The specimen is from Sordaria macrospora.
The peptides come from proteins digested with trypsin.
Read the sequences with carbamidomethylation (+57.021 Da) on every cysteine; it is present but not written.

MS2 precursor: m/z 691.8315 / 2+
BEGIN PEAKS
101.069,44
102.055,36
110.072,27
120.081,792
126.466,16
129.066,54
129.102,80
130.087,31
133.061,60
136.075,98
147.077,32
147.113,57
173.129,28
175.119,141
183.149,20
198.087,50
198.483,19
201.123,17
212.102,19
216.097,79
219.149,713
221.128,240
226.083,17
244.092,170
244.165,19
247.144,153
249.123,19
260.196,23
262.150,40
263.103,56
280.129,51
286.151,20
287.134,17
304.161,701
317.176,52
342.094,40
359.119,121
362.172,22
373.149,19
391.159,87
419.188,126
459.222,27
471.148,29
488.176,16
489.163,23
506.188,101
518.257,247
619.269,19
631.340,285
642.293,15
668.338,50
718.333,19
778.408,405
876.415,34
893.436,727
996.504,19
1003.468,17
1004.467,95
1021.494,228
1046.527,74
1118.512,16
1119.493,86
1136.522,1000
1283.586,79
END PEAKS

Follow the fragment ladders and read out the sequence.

The precursor ion at m/z 691.8315 carries charge 2+, so its neutral mass is 1381.648 Da.

From the C-terminus, the y series, with water plus one proton (19.018) as its origin:
y1 175.119: +156.101 = R
y2 304.161: +129.042 = E
y3 419.188: +115.027 = D
y4 518.257: +99.069 = V
y5 631.340: +113.083 = L/I
y6 778.408: +147.068 = F
y7 893.436: +115.028 = D
y8 1021.494: +128.058 = Q
y9 1136.522: +115.028 = a mass that would fit D
y10 1283.586: +147.064 = F
Intact peptide (MH+) less the final y ion: 99.07 = V

b ions, from the N-terminus, starting at a proton (1.007):
b2 247.144: +246.137 = tentatively F + V, order unknown
b3 362.172: +115.028 = a mass that would fit D

What the steps support is VF[115.028 Da]QDFLVDER; they leave the rest open. Each L may be isoleucine.

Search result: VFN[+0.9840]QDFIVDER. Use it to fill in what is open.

N[+0.9840] accounts for the 115.028 gap (calc. 115.027).
The peptide's calculated mass is 1381.651 Da.

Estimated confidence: 99%
Explained peaks: 101.069 is imm(Q) | 102.055 is imm(E) | 120.081 is imm(F) | 175.119 is y1 | 216.097 is int. N[+0.9840]Q-CO | 219.149 is a2 | 244.092 is int. N[+0.9840]Q | 247.144 is b2 | 263.103 is int. FN[+0.9840] | 286.151 is y2-H2O | 287.134 is y2-NH3 | 304.161 is y2 | 359.119 is int. N[+0.9840]QD | 362.172 is b3 | 391.159 is int. FN[+0.9840]Q | 419.188 is y3 | 506.188 is int. FN[+0.9840]QD | 518.257 is y4 | 631.340 is y5 | 642.293 is y10²⁺ | 778.408 is y6 | 876.415 is y7-NH3 | 893.436 is y7 | 1004.467 is y8-NH3 | 1021.494 is y8 | 1118.512 is y9-H2O | 1119.493 is y9-NH3 | 1136.522 is y9 | 1283.586 is y10